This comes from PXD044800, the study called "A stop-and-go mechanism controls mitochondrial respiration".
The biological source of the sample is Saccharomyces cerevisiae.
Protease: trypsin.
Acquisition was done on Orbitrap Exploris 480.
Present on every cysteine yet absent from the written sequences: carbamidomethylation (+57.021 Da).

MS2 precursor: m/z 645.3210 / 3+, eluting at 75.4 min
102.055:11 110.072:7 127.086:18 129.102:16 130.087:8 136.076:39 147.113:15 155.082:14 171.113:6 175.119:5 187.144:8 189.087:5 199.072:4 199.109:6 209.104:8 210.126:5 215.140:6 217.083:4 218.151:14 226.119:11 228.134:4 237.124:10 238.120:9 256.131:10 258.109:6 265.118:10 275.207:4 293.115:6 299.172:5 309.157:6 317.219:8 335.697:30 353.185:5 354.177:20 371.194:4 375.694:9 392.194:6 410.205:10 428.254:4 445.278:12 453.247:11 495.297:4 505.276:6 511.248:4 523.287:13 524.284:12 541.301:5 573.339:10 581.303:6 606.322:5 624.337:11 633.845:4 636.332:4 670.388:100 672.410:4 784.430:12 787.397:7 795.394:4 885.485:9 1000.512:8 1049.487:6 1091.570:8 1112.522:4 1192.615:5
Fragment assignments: 147.11 = y1 +K, 218.15 = y2 +A, 317.22 = y3 +V, 445.28 = y4 +Q, 573.34 = y5 +Q, 670.39 = y6 +P, 335.70 = y6++, 784.43 = y7 +N, 885.49 = y8 +T, 1000.51 = y9 +D, 155.08 = b2 +GP, 256.13 = b3 +T, 541.30 = b6 +ATI, 1049.49 = b10, 129.10 = y1-H2O, 130.09 = y1-NH3, 428.25 = y4-NH3, 1112.52 = y10-NH3, 795.39 = y14-H2O++, 238.12 = b3-H2O, 309.16 = b4-H2O, 410.21 = b5-H2O, 523.29 = b6-H2O, 624.34 = b7-H2O, 787.40 = b8-H2O, 127.09 = a2, 228.13 = a3, 171.11 = VA internal, 187.14 = TI-CO internal, 189.09 = DT-CO internal, 199.07 = DT-H2O internal, 199.11 = PT internal, 215.14 = TI internal, 217.08 = DT internal, 226.12 = PQ internal, 237.12 = TY-CO internal, 265.12 = TY internal, 293.12 = YE internal, 299.17 = QVA internal, 354.18 = PQQ internal, 371.19 = PTAT internal, 453.25 = PQQV internal, 524.28 = PQQVA internal, 102.06 = imm(E), 136.08 = imm(Y)
Suggested sequence: GPTATITYEDTNPQQVAK - 99%
From protein: Large ribosomal subunit protein uL10m (MRPL11, P36521)
Location: 135-152
Taxon: Saccharomyces cerevisiae
Measured neutral mass: 1932.941 Da
Order not fixed by the main ion series: G1-P2, A4-I6, T7-E9